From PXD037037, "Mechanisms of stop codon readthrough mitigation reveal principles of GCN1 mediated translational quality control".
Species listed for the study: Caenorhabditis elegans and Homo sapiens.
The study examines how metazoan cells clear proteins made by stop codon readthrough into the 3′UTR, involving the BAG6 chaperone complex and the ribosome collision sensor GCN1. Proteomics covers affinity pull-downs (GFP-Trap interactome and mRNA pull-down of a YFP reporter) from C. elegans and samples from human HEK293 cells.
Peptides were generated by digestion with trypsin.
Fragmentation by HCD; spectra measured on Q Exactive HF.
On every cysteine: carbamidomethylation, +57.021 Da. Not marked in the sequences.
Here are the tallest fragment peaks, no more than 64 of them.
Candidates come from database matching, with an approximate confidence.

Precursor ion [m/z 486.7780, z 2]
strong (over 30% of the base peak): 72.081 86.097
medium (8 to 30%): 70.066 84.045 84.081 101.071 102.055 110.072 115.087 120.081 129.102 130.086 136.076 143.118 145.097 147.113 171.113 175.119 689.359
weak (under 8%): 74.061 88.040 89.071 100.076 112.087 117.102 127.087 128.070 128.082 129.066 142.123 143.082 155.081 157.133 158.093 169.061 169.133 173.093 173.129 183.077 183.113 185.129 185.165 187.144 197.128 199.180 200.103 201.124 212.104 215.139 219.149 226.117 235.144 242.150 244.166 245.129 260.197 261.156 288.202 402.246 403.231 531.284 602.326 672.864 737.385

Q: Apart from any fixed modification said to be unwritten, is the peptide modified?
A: The answer is no.

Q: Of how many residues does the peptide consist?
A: It contains 10 residues.

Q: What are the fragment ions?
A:
175.119 y1 +R
402.246 y4 +GVA
531.284 y5 +E
602.326 y6 +A
689.359 y7 +S
171.113 b2 +GL
158.093 y1-NH3
143.118 a2
72.081 imm V
84.045 imm E-H2O
86.097 imm L/I
102.055 imm E
112.087 imm R-NH3

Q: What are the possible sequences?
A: GLLSAEGVAR
Est. probability: 99%

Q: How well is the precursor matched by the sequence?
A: Referenced to the computed m/z of 486.7773, the error is +1.5 ppm.